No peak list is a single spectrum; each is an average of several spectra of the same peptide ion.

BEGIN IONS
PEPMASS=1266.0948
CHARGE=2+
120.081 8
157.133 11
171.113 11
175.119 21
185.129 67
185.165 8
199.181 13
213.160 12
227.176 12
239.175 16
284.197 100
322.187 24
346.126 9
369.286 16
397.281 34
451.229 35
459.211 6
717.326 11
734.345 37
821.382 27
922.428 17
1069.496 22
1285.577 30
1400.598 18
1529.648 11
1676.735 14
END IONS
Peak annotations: y1 +R (175.119), y2 +F (322.187), y3 +E (451.229), y6 +PAD (734.345), y7 +S (821.382), y8 +T (922.428), y9 +F (1069.496), y11 +SE (1285.577), y12 +D (1400.598), y13 +E (1529.648), b2 +IA (185.129), b3 +V (284.197), b4 +L (397.281), y6-NH3 (717.326), a2 (157.133), a4 (369.286), AV internal (171.113), VL-CO internal (185.165), LI-CO internal (199.181), VL internal (213.160), LI internal (227.176), TDE internal (346.126), ITDE internal (459.211), immonium F (120.081)
Best match: IAVLITDEFEDSEFTSPADEFR - 0.99
Matched intensity: 95% | Taxon: Escherichia coli | Order not shown by the fragments: I1-A2, I5-F9, S12-E13, P17-D19

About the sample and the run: The sample analysed here came from Escherichia coli. The fragmentation method was HCD.